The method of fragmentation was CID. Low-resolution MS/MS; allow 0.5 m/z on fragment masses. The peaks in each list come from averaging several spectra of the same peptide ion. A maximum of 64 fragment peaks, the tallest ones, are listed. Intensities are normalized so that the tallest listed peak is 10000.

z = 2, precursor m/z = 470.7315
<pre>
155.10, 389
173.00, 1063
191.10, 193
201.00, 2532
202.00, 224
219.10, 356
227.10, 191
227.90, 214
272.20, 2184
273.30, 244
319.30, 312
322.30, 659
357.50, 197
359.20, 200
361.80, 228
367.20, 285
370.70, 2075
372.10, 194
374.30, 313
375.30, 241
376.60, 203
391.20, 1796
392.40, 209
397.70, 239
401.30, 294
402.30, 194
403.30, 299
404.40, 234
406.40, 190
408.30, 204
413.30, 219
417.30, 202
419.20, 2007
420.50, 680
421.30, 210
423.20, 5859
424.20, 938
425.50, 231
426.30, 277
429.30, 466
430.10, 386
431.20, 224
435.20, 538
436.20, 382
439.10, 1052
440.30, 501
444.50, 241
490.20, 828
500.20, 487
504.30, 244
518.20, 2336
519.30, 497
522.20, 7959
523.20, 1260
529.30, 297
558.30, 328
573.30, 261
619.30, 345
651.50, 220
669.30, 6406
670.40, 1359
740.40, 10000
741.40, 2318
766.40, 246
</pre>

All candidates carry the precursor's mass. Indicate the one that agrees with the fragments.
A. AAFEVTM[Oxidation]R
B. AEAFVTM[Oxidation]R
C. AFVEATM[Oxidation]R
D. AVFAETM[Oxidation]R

AEAFVTM[Oxidation]R, labeled B. Matches (b and y ions) = 9 for A, 13 for B, 8 for C and 6 for D.

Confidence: 99%
Identified fragments:
* 173.00 = a2
* 201.00 = b2
* 272.20 = b3
* 322.30 = y2
* 370.70 = y6²⁺
* 391.20 = a4
* 401.30 = b4-H2O
* 419.20 = b4
* 423.20 = y3
* 424.20 = y3+i
* 490.20 = a5
* 500.20 = b5-H2O
* 504.30 = y4-H2O
* 518.20 = b5
* 519.30 = b5+i
* 522.20 = y4
* 523.20 = y4+i
* 619.30 = b6
* 669.30 = y5
* 670.40 = y5+i
* 740.40 = y6
* 741.40 = y6+i
* 766.40 = b7